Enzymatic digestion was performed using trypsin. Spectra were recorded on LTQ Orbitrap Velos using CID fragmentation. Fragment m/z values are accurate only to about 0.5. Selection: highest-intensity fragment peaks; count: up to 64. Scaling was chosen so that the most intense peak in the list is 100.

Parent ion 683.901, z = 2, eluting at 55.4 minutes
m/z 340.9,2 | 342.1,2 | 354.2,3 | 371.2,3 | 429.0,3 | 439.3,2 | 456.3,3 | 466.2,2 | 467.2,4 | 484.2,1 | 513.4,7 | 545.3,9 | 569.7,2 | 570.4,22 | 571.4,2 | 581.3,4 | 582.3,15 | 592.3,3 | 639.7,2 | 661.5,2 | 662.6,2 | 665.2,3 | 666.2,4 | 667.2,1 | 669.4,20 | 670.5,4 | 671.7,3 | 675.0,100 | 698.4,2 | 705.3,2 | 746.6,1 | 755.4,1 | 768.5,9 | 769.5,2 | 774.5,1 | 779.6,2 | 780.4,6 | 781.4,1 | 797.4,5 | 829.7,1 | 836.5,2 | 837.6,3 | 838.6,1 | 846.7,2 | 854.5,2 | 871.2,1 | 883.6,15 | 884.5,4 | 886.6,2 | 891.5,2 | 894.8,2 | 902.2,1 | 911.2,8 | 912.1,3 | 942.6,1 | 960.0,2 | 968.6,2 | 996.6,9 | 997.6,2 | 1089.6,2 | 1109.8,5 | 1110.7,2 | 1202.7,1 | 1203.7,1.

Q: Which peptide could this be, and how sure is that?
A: QEIIDVVGGPVLK
Reliability: 0.99

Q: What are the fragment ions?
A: b3-17 (354.2), b3 (371.2), b4-17 (467.2), y5 (513.4), y6 (570.4), b5-18 (581.3), b5-17 (582.3), y7 (669.4), y7 isotope (670.5), precursor-18^2+ (675.0), b6 (698.4), y8 (768.5), b7-18 (779.6), b7-17 (780.4), b7-17 isotope (781.4), b7 (797.4), b8 (854.5), y9 (883.6), y9 isotope (884.5), y10 (996.6), y10 isotope (997.6), b11-18 (1089.6), y11 (1109.8), y11 isotope (1110.7)

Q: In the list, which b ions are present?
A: b3, b6, b7 and b8.

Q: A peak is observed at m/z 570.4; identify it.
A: Ion y6 is the peak at m/z 570.4: the last 6 residues (GGPVLK), charge 1+.

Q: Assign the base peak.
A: What appears at m/z 675.0 is precursor-18^2+, namely the whole peptide after loss of water.